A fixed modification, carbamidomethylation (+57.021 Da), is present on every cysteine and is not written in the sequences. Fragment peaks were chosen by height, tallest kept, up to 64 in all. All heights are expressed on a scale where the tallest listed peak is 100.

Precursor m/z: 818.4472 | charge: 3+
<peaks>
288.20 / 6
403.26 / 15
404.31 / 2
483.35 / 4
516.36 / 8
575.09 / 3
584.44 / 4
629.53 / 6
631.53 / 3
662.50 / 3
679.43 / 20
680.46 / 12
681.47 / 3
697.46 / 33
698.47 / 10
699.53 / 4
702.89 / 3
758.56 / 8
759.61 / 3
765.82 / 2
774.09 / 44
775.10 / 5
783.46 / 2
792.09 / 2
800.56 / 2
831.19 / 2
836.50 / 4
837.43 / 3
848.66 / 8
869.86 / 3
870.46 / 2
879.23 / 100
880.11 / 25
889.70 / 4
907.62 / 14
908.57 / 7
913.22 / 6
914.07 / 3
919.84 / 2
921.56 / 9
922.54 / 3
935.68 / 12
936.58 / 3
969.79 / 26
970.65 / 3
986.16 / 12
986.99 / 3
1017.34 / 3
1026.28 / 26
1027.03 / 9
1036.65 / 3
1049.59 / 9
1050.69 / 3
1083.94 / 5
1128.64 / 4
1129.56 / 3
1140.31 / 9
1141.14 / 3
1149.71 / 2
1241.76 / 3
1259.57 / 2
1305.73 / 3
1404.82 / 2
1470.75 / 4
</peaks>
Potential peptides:
1) VGQVVTIPIPDGEVQYEILDIR: very strong, 99%
Calculated mass: 2452.3213 Da | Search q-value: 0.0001 | From protein: Transcription elongation factor GreA (greA, A0AAC9QTA2) | Protein positions: 139-160 | Taxon: Eubacterium limosum | Order taken from the database: V1-V5, P8-I9, P10-E13, I21-R22
Assignments:
<peaks>
288.20 / 6 "y2"
403.26 / 15 "y3"
404.31 / 2 "y3 M+1"
483.35 / 4 "b5"
516.36 / 8 "y4"
575.09 / 3 "?"
584.44 / 4 "b6"
629.53 / 6 "y5"
631.53 / 3 "?"
662.50 / 3 "?"
679.43 / 20 "b7-H2O"
680.46 / 12 "?"
681.47 / 3 "?"
697.46 / 33 "b7"
698.47 / 10 "b7 M+1"
699.53 / 4 "?"
702.89 / 3 "b14^2+"
758.56 / 8 "y6"
759.61 / 3 "y6 M+1"
765.82 / 2 "?"
774.09 / 44 "y13^2+"
775.10 / 5 "?"
783.46 / 2 "?"
792.09 / 2 "?"
800.56 / 2 "?"
831.19 / 2 "?"
836.50 / 4 "?"
837.43 / 3 "?"
848.66 / 8 "b16^2+"
869.86 / 3 "?"
870.46 / 2 "?"
879.23 / 100 "y15^2+"
880.11 / 25 "?"
889.70 / 4 "?"
907.62 / 14 "b9"
908.57 / 7 "b9 M+1"
913.22 / 6 "b17^2+"
914.07 / 3 "?"
919.84 / 2 "?"
921.56 / 9 "y7"
922.54 / 3 "y7 M+1"
935.68 / 12 "y16^2+"
936.58 / 3 "?"
969.79 / 26 "b18^2+"
970.65 / 3 "?"
986.16 / 12 "y17^2+"
986.99 / 3 "?"
1017.34 / 3 "?"
1026.28 / 26 "b19^2+"
1027.03 / 9 "?"
1036.65 / 3 "?"
1049.59 / 9 "y8"
1050.69 / 3 "y8 M+1"
1083.94 / 5 "?"
1128.64 / 4 "?"
1129.56 / 3 "?"
1140.31 / 9 "b21^2+ or y20-H2O^2+"
1141.14 / 3 "?"
1149.71 / 2 "?"
1241.76 / 3 "?"
1259.57 / 2 "?"
1305.73 / 3 "b13"
1404.82 / 2 "b14"
1470.75 / 4 "?"
</peaks>

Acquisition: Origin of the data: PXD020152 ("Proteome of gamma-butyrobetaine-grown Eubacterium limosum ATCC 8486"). The sample comes from Eubacterium limosum. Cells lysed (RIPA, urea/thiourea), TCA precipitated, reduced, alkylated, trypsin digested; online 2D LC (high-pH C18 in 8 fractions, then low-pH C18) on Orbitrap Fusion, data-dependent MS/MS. The sample: strain: ATCC 8486; genome: CP019962.1; material: cells; treatment: gamma-butyrobetaine as growth substrate; dose: 50 mM; medium: defined anaerobic low salt medium. Digestion enzyme: trypsin. Acquired on Orbitrap Fusion. Fragments were measured at unit resolution, so match them within 0.5 m/z.